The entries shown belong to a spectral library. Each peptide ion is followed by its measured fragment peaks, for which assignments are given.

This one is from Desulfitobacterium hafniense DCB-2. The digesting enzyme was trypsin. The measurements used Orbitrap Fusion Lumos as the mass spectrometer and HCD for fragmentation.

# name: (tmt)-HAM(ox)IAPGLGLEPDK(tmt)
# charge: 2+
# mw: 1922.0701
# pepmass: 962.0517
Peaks
m/z: 110.072; ab: 42; ion: imm. H
m/z: 155.083; ab: 37; ion: PG internal
m/z: 173.151; ab: 156
m/z: 176.161; ab: 60
m/z: 178.254; ab: 216
m/z: 186.154; ab: 68
m/z: 188.161; ab: 32
m/z: 219.081; ab: 26; ion: AM(ox) internal
m/z: 230.172; ab: 999; ion: cleaved tag
m/z: 230.179; ab: 38
m/z: 268.168; ab: 49; ion: PGL internal
m/z: 325.190; ab: 45; ion: PGLG internal
m/z: 339.237; ab: 345; ion: a1
m/z: 367.232; ab: 443; ion: b1
m/z: 376.279; ab: 640; ion: y1
m/z: 410.276; ab: 108; ion: a2
m/z: 433.244; ab: 44
m/z: 438.270; ab: 479; ion: b2
m/z: 455.297; ab: 26
m/z: 491.308; ab: 31; ion: y2
m/z: 493.313; ab: 35
m/z: 521.308; ab: 526; ion: b3-CH4SO
m/z: 567.317; ab: 88; ion: PGLGLE internal
m/z: 578.330; ab: 25
m/z: 580.381; ab: 142
m/z: 585.306; ab: 217; ion: b3
m/z: 587.357; ab: 37
m/z: 588.360; ab: 874; ion: y3
m/z: 606.397; ab: 131
m/z: 634.392; ab: 311; ion: b4-CH4SO
m/z: 638.356; ab: 31
m/z: 670.395; ab: 73; ion: a4
m/z: 677.434; ab: 42
m/z: 698.390; ab: 108; ion: b4
m/z: 705.429; ab: 393; ion: b5-CH4SO
m/z: 717.403; ab: 136; ion: y4
m/z: 769.427; ab: 116; ion: b5
m/z: 779.398; ab: 34
m/z: 830.490; ab: 30; ion: y5
m/z: 859.504; ab: 69; ion: b7-CH4SO
m/z: 887.509; ab: 135; ion: y6
m/z: 905.143; ab: 26
m/z: 930.049; ab: 112; ion: parent-CH4SO++
m/z: 944.592; ab: 35
m/z: 972.593; ab: 50; ion: b8-CH4SO
m/z: 996.545; ab: 29
m/z: 998.551; ab: 33
m/z: 999.550; ab: 43
m/z: 1000.592; ab: 68; ion: y7
m/z: 1029.610; ab: 74; ion: b9-CH4SO
m/z: 1057.614; ab: 65; ion: y8
m/z: 1073.685; ab: 26
m/z: 1111.625; ab: 50
m/z: 1136.656; ab: 26; ion: y9-H2O
m/z: 1142.694; ab: 46; ion: b10-CH4SO
m/z: 1152.651; ab: 84
m/z: 1154.667; ab: 520; ion: y9
m/z: 1225.705; ab: 125; ion: y10
m/z: 1271.739; ab: 74; ion: b11-CH4SO
m/z: 1338.790; ab: 27; ion: y11
m/z: 1421.826; ab: 33; ion: y12-CH4SO
m/z: 1492.862; ab: 36; ion: y13-CH4SO
m/z: 1701.950; ab: 28
m/z: 1704.975; ab: 36
Certainty: 99%

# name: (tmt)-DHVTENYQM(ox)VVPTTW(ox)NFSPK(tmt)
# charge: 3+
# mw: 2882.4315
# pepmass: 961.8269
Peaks
m/z: 110.072; ab: 50; ion: imm. H
m/z: 116.072; ab: 54
m/z: 119.710; ab: 45
m/z: 135.671; ab: 42
m/z: 136.077; ab: 80; ion: imm. Y
m/z: 157.099; ab: 43
m/z: 175.088; ab: 72
m/z: 178.251; ab: 999
m/z: 178.257; ab: 111
m/z: 178.914; ab: 45
m/z: 210.547; ab: 50
m/z: 219.118; ab: 44
m/z: 226.355; ab: 59
m/z: 230.172; ab: 274; ion: cleaved tag
m/z: 245.746; ab: 44
m/z: 251.726; ab: 48
m/z: 292.132; ab: 56; ion: YQ internal
m/z: 300.158; ab: 55; ion: PTT internal
m/z: 304.131; ab: 54; ion: TW(ox) internal
m/z: 325.946; ab: 48
m/z: 341.692; ab: 56; ion: b4++
m/z: 345.200; ab: 117; ion: b1
m/z: 350.253; ab: 44
m/z: 373.198; ab: 54
m/z: 376.279; ab: 161; ion: y1
m/z: 394.256; ab: 47
m/z: 397.209; ab: 93; ion: b5-H2O++
m/z: 406.215; ab: 118; ion: b5++
m/z: 420.823; ab: 52
m/z: 451.145; ab: 57
m/z: 463.237; ab: 468; ion: b6++
m/z: 473.333; ab: 667; ion: y2
m/z: 482.261; ab: 167; ion: b2
m/z: 522.258; ab: 72
m/z: 530.772; ab: 142
m/z: 542.354; ab: 61; ion: y3-H2O
m/z: 544.769; ab: 349; ion: b7++
m/z: 553.281; ab: 105
m/z: 553.333; ab: 68; ion: a3
m/z: 560.366; ab: 313; ion: y3
m/z: 566.514; ab: 47
m/z: 581.330; ab: 285; ion: b3
m/z: 594.802; ab: 58
m/z: 600.285; ab: 88; ion: b8-NH3++
m/z: 608.799; ab: 158; ion: b8++
m/z: 682.320; ab: 89; ion: b9++
m/z: 682.378; ab: 137; ion: b4
m/z: 707.435; ab: 113; ion: y4
m/z: 728.879; ab: 50
m/z: 768.431; ab: 50
m/z: 811.421; ab: 133; ion: b5
m/z: 821.478; ab: 124; ion: y5
m/z: 830.319; ab: 62
m/z: 925.465; ab: 378; ion: b6
m/z: 1023.555; ab: 55; ion: y6
m/z: 1060.531; ab: 120; ion: a7
m/z: 1088.531; ab: 266; ion: b7
m/z: 1216.589; ab: 122; ion: b8
m/z: 1225.644; ab: 66; ion: y8
m/z: 1299.625; ab: 97; ion: b9-CH4SO
m/z: 1322.701; ab: 277; ion: y9
m/z: 1560.841; ab: 61
m/z: 1620.567; ab: 55
m/z: 1711.813; ab: 61
Certainty: 90%